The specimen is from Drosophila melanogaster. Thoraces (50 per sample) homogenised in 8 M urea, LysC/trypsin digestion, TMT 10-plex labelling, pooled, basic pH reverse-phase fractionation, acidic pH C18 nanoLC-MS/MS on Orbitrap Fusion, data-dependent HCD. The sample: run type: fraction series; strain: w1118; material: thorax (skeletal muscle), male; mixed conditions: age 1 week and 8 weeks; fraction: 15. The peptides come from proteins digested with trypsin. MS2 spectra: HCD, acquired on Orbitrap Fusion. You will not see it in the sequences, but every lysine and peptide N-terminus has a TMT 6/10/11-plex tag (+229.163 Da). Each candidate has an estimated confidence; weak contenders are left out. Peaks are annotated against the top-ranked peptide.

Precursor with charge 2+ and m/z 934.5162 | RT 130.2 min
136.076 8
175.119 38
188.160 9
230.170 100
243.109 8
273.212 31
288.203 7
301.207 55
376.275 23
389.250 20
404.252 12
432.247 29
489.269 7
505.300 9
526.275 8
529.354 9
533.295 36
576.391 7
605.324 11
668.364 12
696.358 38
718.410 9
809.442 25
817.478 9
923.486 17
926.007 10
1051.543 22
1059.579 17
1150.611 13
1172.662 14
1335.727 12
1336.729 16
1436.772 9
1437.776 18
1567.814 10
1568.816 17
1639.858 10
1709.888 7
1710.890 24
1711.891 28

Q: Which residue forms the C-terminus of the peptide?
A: Arginine, written R.

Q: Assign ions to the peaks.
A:
y1 175.119
y2 288.203
y3 389.250
y5 605.324
y6 718.410
y7 817.478
y9 1059.579
y10 1172.662
y11 1335.727
y11 2+ 668.364
y12 1436.772
y13 1567.814
b1 301.207
b2 432.247
b3 533.295
b4 696.358
b5 809.442
b6 923.486
b7 1051.543
b8 1150.611
a1 273.212
a2 404.252
a3 505.300
int NQ 243.109
imm. Y 136.076
whole tag 230.170
y11 isotope 1336.729
y13 isotope 1568.816

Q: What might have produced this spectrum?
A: AMTYLNQVISETLR, 99%

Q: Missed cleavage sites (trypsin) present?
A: No site was missed.

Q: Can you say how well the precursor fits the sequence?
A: Taking 934.5111 as the calculated m/z, the error equals +5.5 ppm.

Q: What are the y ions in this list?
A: y1, y2, y3, y5, y6, y7, y9, y10, y11, y12 and y13.

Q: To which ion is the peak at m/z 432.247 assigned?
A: Peak m/z 432.247 -> b2: the first 2 residues (AM), charge 1+.